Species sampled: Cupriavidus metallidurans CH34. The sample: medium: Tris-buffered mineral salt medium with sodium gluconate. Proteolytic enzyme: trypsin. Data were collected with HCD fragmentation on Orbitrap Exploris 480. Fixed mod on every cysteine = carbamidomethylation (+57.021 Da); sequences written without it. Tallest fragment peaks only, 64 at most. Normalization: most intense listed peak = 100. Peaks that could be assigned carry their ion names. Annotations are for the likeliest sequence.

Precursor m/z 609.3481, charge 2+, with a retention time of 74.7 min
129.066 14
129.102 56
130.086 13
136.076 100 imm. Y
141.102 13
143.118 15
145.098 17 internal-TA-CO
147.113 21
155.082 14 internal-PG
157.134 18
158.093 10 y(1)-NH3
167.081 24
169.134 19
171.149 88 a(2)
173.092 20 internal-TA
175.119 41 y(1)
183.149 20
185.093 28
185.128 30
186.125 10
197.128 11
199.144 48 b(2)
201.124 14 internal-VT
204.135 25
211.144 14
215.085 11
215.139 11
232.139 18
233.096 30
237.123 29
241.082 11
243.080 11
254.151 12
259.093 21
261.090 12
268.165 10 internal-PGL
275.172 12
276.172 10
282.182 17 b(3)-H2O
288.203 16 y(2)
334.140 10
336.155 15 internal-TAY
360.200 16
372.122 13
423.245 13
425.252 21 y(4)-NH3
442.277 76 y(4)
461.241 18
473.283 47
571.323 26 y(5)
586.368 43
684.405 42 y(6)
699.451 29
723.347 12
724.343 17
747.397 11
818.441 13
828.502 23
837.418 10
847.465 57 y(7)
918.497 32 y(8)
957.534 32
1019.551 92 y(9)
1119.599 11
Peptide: VVTAYLEPGLR
Chance of being right: 0.99
Calculated mass: 1216.6816 Da | Mass error: +0.1 ppm | Share of listed intensity explained: 47% | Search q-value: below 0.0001 | Organism: Cupriavidus metallidurans | Observed mass: 1216.682 Da | Residues whose order the peaks leave open: P8-G9
Likely also present: EMEELILQGR/2 at m/z 609.31, with y(2) 232.139; b(2) 261.090; y(3) 360.200; y(4) 473.283; y(5) 586.368; y(6) 699.451; y(8) 957.534